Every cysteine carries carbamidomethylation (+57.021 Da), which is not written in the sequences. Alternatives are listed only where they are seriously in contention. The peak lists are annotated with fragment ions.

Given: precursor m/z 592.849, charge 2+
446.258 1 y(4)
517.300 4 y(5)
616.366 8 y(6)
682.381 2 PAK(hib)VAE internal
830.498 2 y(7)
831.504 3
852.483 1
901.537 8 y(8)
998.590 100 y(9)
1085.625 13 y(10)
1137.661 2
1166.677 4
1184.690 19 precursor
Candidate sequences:
1) VSPAK(hib)VAEVAK	90%
Molecular formula: C53H93N13O17
Monoisotopic mass: 1183.6812 Da
Share of listed intensity explained: 94%
Bonds covered: 7 of 10
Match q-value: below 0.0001
Protein: Hydroxymethylglutaryl-CoA lyase, mitochondrial (Hmgcl, P38060)
Organism: Mus musculus
Stretches of unproven order: E8-K11

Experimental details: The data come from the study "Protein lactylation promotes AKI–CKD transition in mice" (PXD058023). The sample under study is from Mus musculus. The sample: material: kidney. The protease used was trypsin. Measured on timsTOF Pro. Fragments with a clear isotope pattern were recalculated as singly charged ions.